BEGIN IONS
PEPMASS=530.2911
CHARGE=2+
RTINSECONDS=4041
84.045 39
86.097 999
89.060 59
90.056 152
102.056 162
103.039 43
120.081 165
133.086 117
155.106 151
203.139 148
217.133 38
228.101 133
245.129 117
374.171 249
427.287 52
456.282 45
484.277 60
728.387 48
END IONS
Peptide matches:
1. LAGLEPFELA - fairly confident
Precursor error: +2.7 ppm
Explained intensity: 80%
Taxon: Caulobacter vibrioides
Fragment matches:
ion	m/z
Imm-E-H2O	84.045
Imm-L/I	86.097
y1	90.056
Imm-E	102.056
Imm-F	120.081
y2	203.139
int PF-CO	217.133
int PF	245.129
int EPF	374.171
a5	456.282
b5	484.277
b7	728.387

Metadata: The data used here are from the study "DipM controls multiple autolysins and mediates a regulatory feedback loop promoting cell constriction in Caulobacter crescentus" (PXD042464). The material is from Caulobacter vibrioides. Formaldehyde-crosslinked cells grown in M2G with xylose were lysed (French press, Triton X-100), anti-FLAG magnetic bead pull-down, on-bead trypsin digestion, C18 cleanup, LC-MS/MS on Q Exactive Plus. The digest was prepared with trypsin. Precursors were fragmented using HCD; instrument: Q Exactive Plus.